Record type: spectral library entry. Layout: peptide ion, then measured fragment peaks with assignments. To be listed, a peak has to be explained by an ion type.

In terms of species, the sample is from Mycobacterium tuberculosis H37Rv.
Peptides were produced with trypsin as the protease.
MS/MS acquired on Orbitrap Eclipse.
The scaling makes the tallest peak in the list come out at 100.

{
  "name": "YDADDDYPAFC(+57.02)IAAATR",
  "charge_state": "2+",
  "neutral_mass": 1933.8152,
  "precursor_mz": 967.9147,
  "masses": [120.080,136.075,158.091,159.076,169.097,175.118,187.070,214.118,251.102,276.166,279.097,302.098,316.166,346.088,347.203,350.134,394.123,417.125,418.239,465.160,476.195,489.277,509.151,539.281,552.194,562.180,580.190,602.362,620.812,660.317,677.206,695.216,762.392,858.280,909.460,980.500,1060.519,1077.552,1240.614,1355.644,1470.679,1471.689],
  "heights": [2,13,1,2,2,8,3,3,6,3,15,5,2,4,6,5,3,8,6,4,2,10,2,4,2,3,5,5,2,2,5,6,12,2,10,7,1,100,11,5,2,2],
  "ion": ["immonium F","immonium Y","y1-NH3","DA-CO internal","PA internal","y1","DA internal","AAA internal","a2","y2","b2","DAD internal","PAF internal","DDD internal","y3","b3","DDY internal","DADD internal","y4","b4","PAFC(+57.02) internal","y5","DDDY internal","y10^2+","a5","b5-H2O","b5","y6","y11^2+","PAFC(+57.02)IA internal","b6-H2O","b6","y7","b7","y8","y9","y10-NH3","y10","y11","y12","y13","y13 isotope"]
}
Confidence: firm

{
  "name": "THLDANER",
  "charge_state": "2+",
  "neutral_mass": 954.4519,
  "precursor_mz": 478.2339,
  "masses": [110.071,175.119,239.114,427.713,489.242,604.271,717.356],
  "heights": [16,21,43,28,40,37,100],
  "ion": ["immonium H","y1","b2","y7^2+","y4","y5","y6"]
}
Confidence: firm

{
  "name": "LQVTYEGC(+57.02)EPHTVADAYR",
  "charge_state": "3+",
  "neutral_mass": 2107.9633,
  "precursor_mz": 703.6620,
  "masses": [136.076,175.119,201.124,225.124,237.125,242.150,258.109,265.119,341.220,409.219,506.251,515.263,524.242,595.284,688.309,694.346,743.828,744.331,752.831,777.390,795.399,834.364,876.382,884.886,885.389,925.422,933.424,934.426,1029.512,1158.564,1375.608],
  "heights": [22,29,8,18,14,100,11,10,14,26,10,19,9,24,42,29,9,10,42,11,13,33,22,38,48,12,15,46,76,12,15],
  "ion": ["immonium Y","y1","VT internal","b2-NH3","TY-CO internal","b2","ADA internal","TY internal","b3","y3","y9-H2O^2+","y9^2+","y4","y5","y12^2+","y6","y13-H2O^2+","y13-H2O^2+ isotope","y13^2+","y7-H2O","y7","y14^2+","y15-NH3^2+","y15^2+","y15^2+ isotope","y16-H2O^2+","b8-H2O","y16^2+","y9","y10","y12"]
}
Confidence: firm

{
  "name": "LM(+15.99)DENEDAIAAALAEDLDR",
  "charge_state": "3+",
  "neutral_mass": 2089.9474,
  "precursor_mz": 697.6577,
  "masses": [143.082,157.133,175.119,185.129,261.128,290.146,403.231,518.258,647.302,718.338,831.423,863.314,902.453,916.346,917.325,934.346,973.497,1044.537,1047.431],
  "heights": [4,15,36,10,7,7,13,19,47,100,54,19,47,7,25,63,45,34,16],
  "ion": ["AA internal","AI-CO internal","y1","AI internal","b2","y2","y3","y4","y5","y6","y7","b7","y8","b8-H2O","b8-NH3","b8","y9","y10","b9"]
}
Confidence: firm

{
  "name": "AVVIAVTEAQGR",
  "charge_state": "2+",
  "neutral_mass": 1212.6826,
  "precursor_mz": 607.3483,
  "masses": [143.118,157.134,158.092,171.113,173.128,175.119,185.128,185.165,200.103,201.123,213.160,231.097,232.141,270.182,284.198,343.172,355.272,360.200,383.266,426.307,431.238,454.304,560.278,661.328,760.397,813.420,831.434,926.511,944.517,1043.584],
  "heights": [28,3,3,31,3,8,6,15,2,3,10,2,7,41,10,3,5,5,12,4,17,10,15,59,62,3,100,2,49,18],
  "ion": ["a2","IA-CO internal","y1-NH3","b2","VT-CO internal","y1","IA internal","VI-CO internal","AQ internal","VT internal","VI internal","TE internal","y2","b3","VIA internal","y3-NH3","a4","y3","b4","a5","y4","b5","y5","y6","y7","y8-H2O","y8","y9-H2O","y9","y10"]
}
Confidence: firm